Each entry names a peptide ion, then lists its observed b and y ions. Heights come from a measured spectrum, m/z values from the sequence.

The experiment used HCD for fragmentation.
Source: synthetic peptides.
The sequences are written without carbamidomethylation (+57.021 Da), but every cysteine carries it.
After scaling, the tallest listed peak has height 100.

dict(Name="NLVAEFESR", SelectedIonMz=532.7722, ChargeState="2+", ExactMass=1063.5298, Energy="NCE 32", mz_values=np.array([175.1190, 228.1343, 262.1510, 327.2027, 391.1936, 398.2398, 538.2620, 667.3046, 738.3417, 837.4101, 950.4942]), intensity_values=np.array([3, 40, 12, 23, 3, 1, 17, 19, 100, 93, 1]), label=["y1", "b2", "y2", "b3", "y3", "b4", "y4", "y5", "y6", "y7", "y8"])

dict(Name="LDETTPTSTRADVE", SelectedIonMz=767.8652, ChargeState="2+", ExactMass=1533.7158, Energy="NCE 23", mz_values=np.array([148.0604, 229.1183, 247.1288, 358.1609, 459.2086, 488.2407, 538.7646, 560.2562, 589.2940, 644.8044, 653.8097, 690.3417, 694.3386, 777.3737, 878.4214, 975.4742, 1076.5219, 1177.5696, 1288.6016]), intensity_values=np.array([8, 11, 5, 11, 11, 12, 3, 18, 3, 4, 3, 6, 14, 5, 3, 100, 14, 9, 3]), label=["y1", "b2", "y2", "b3", "b4", "y9++", "y10++", "b5", "y5", "b12++", "y12++", "y6", "b13++", "y7", "y8", "y9", "y10", "y11", "b12"])

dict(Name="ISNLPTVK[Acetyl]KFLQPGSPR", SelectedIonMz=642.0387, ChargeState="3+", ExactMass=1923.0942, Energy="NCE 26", mz_values=np.array([201.1234, 257.1426, 315.1663, 428.2504, 513.2780, 600.3484, 649.8826, 700.4064, 706.4190, 748.9328, 754.4206, 805.4749, 862.4963, 901.4890, 906.0123, 1029.5840]), intensity_values=np.array([3, 2, 16, 7, 16, 4, 3, 5, 2, 100, 1, 7, 12, 3, 17, 2]), label=["b2", "y5++", "b3", "b4", "y5", "y10++", "y11++", "y12++", "b12++", "y13++", "y7", "y14++", "y15++", "y8", "y16++", "y9"])

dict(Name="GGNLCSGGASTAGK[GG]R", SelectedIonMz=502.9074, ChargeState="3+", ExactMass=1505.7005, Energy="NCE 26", mz_values=np.array([115.0502, 175.1190, 229.0931, 237.6428, 273.1613, 323.6852, 342.1772, 367.2012, 402.7198, 417.2568, 431.2305, 459.7412, 474.2783, 502.2079, 503.2572, 545.3154, 583.2726, 589.2399, 639.8146, 646.2614, 646.3631, 696.8361, 703.2828, 733.3951, 774.3199, 804.4323, 918.4752, 962.3996, 1005.5072]), intensity_values=np.array([8, 5, 40, 1, 7, 12, 24, 11, 2, 4, 5, 10, 58, 6, 52, 49, 100, 3, 29, 1, 28, 10, 3, 25, 5, 4, 10, 1, 7]), label=["b2", "y1", "b3", "y3++", "y4++", "y5++", "b4", "y6++", "y7++", "y2", "y8++", "y9++", "y3", "b5", "y10++", "y4", "y11++", "b6", "y12++", "b7", "y5", "y13++", "b8", "y6", "b9", "y7", "y9", "b11", "y10"])